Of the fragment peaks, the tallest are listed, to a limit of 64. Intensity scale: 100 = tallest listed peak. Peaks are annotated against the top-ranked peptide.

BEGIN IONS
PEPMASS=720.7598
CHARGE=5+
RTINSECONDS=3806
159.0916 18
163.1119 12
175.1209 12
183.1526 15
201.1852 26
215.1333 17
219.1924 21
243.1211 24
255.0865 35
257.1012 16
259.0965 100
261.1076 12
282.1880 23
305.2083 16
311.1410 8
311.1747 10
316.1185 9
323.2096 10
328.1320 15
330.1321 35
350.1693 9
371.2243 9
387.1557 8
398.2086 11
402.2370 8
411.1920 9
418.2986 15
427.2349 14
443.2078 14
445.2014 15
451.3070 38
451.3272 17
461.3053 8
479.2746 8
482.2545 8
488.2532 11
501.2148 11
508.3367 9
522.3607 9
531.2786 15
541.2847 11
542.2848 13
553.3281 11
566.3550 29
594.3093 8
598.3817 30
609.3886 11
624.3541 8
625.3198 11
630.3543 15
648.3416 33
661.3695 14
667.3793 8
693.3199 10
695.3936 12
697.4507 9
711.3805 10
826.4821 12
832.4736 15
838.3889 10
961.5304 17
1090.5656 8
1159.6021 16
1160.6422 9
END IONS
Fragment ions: y1 at 451.3272; y2 at 566.3550; y3 at 695.3936; b1 at 418.2986; b5 at 832.4736; b6 at 961.5304; b7 at 1090.5656; imm W at 159.0916
Potential peptides:
  [+304.2054]-IEDAVEEAIQWLEGNQLAEADEFEDK[+304.2054]: low

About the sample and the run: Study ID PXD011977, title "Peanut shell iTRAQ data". Sample origin: Arachis hypogaea. Conditions of this sample: run type: fraction series; material: shell; extract: high-pH reversed-phase peptide fraction; itraq channels: mixed treatment conditions. Protease used: trypsin. Which instrument? TripleTOF 5600.